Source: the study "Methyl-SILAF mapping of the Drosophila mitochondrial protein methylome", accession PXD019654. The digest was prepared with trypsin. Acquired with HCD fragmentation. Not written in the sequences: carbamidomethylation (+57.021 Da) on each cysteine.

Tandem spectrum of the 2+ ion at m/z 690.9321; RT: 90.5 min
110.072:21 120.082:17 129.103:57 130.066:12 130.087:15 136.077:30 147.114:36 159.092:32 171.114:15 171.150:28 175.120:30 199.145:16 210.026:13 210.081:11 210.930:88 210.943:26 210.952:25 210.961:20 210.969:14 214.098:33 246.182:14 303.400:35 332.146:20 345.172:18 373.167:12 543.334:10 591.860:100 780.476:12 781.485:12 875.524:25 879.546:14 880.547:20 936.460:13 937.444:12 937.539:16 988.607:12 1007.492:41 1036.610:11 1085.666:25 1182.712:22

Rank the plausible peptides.
VVPPILTETGKVK - 99%

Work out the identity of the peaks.
147.114: y1 | 246.182: y2 | 875.524: y8 | 988.607: y9 | 1085.666: y10 | 543.334: y10^2+ | 1182.712: y11 | 591.860: y11^2+ | 199.145: b2 | 129.103: y1-H2O | 130.087: y1-NH3 | 171.150: a2 | 332.146: internal-TET

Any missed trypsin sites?
Total missed: 1 (after K11).

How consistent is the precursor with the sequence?
The calculated m/z comes out at 690.9267, for an error of +7.8 ppm.

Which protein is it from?
Probable citrate synthase, mitochondrial (Cs1, Q9W401), residues 384 to 396; the same sequence is also encoded elsewhere (other genes: 1).